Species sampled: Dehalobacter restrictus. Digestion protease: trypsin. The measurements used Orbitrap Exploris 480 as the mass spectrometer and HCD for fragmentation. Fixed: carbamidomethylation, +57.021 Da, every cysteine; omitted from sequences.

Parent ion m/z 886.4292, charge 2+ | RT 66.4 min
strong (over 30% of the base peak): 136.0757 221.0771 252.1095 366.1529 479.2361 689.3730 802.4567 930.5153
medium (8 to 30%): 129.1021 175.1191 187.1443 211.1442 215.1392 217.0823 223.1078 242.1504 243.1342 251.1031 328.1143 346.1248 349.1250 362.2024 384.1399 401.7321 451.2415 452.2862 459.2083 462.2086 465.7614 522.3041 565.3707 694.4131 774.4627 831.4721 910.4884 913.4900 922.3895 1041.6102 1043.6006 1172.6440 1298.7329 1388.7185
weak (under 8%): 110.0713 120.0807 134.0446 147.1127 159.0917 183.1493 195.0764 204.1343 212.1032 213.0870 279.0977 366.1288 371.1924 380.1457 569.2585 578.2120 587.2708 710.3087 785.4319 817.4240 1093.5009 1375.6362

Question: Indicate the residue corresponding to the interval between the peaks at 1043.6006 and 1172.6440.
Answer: A gap of 129.0434 fits glutamate (E), residue mass 129.0426.

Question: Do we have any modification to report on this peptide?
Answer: None to report.

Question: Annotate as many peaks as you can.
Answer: y1+ at 134.04 | y2+ at 221.08 | y3+ at 384.14 | b2+ at 252.11 | b3+ at 366.15 | b4+ at 479.24 | b6+ at 689.37 | b7+ at 802.46 | b7++ at 401.73 | b8+ at 930.52 | b8++ at 465.76 | b9+ at 1043.60 | b9++ at 522.30 | b10+ at 1172.64 | b12+ at 1388.72 | y3-H2O+ at 366.13 | b3-NH3+ at 349.13 | b4-NH3+ at 462.21 | b7-NH3+ at 785.43 | b8-NH3+ at 913.49 | a4+ at 451.24 | a7+ at 774.46 | internal IP-CO at 183.15 | internal IP at 211.14 | internal IE-CO at 215.14 | internal TD at 217.08 | internal YS-CO at 223.11 | internal LQ at 242.15 | internal IE at 243.13 | internal YS at 251.10 | internal DY at 279.10 | internal ETD-H2O at 328.11 | internal ETD at 346.12 | internal QIE at 371.19 | internal TDY at 380.15 | internal PLLQ at 452.29 | internal IETD at 459.21 | internal PLLQI at 565.37 | internal PLLQIE at 694.41 | imm. H at 110.07 | imm. Y at 136.08

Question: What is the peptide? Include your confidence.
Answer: NHNIPLLQIETDYSD
Confidence: secure, 99%
Runners-up: nothing close

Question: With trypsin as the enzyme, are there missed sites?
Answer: Zero missed sites.